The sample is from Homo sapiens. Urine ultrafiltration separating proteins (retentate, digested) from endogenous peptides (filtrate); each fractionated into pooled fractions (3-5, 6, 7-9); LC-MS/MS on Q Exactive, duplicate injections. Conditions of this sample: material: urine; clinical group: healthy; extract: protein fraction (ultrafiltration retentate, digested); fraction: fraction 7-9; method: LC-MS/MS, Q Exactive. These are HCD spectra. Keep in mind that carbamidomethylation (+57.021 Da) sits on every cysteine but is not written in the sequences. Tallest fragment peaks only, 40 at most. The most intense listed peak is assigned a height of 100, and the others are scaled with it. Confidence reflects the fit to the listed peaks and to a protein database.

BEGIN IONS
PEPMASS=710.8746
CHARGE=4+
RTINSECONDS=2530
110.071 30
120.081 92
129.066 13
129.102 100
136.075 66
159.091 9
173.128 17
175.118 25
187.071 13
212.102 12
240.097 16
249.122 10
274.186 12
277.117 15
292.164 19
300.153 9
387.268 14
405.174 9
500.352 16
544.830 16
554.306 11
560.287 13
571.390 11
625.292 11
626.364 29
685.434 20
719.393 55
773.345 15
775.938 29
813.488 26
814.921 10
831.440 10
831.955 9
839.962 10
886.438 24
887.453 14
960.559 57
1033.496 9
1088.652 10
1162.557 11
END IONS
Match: IKQNCELFEQLGEYKFQNALLVR
Estimated confidence: firm
Mods: only the fixed ones
Molecular formula: C128H202N34O37S
Monoisotopic mass: 2839.4691 Da
Precursor error: +0.1 ppm
Share of listed intensity explained: 69%
Cleavages seen: 15 of 22
Protein match: Albumin (ALB, P02768)
Protein's organism: Homo sapiens
Precursor neutral mass: 2839.469 Da
Annotated peaks:
immonium F: 120.08
immonium Y: 136.08
y1: 175.12
int(GE): 187.07
int(FE-CO): 249.12
y2: 274.19
int(FE): 277.12
int(YK): 292.16
int(LGE): 300.15
y3: 387.27
int(FEQ): 405.17
y4: 500.35
y9²⁺: 544.83
y5: 571.39
y10²⁺: 626.36
y6: 685.43
y12²⁺: 719.39
y13²⁺: 775.94
y7: 813.49
y14-NH3²⁺: 831.44
y14²⁺: 839.96
b7: 886.44
y8: 960.56
b8: 1033.50
y9: 1088.65
b9: 1162.56